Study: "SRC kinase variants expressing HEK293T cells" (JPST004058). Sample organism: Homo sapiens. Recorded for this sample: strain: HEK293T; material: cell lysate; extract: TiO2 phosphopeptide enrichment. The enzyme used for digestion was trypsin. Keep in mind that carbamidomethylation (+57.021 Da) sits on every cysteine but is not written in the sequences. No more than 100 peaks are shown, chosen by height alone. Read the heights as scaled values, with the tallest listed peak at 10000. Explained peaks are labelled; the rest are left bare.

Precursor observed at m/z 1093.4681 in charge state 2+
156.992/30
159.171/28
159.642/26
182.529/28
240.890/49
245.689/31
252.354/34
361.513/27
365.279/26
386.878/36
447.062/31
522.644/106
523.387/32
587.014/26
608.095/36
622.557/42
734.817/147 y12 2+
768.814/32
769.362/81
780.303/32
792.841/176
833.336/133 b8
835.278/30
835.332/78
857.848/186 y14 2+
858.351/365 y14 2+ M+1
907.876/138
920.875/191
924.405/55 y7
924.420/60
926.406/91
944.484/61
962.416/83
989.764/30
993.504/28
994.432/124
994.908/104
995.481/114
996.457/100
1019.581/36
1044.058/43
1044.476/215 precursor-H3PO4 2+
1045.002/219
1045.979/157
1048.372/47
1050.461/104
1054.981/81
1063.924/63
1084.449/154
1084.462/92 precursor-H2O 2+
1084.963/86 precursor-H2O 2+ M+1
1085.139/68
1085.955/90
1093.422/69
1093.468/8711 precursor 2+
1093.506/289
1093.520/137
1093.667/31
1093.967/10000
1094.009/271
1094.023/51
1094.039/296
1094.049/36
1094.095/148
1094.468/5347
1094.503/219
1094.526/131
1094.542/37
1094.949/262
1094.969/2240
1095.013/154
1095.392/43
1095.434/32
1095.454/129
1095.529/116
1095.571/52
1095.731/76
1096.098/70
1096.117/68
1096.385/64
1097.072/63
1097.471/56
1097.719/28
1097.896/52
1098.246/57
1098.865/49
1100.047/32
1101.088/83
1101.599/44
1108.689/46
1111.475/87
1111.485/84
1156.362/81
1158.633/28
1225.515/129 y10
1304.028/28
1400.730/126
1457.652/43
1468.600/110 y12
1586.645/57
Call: SLGVDMDDKDDAHY[Phospho]AVQAR
Confidence in the match: highly likely, 90%
Mass error: +3.2 ppm | Share of listed intensity explained: 29% | Protein: GTP-binding protein 4 (GTPBP4, Q9BZE4) | Species: Homo sapiens | Neutral mass: 2184.922 Da | Order taken from the database: S1-D5, M6-D7, D10-A12, H13-R19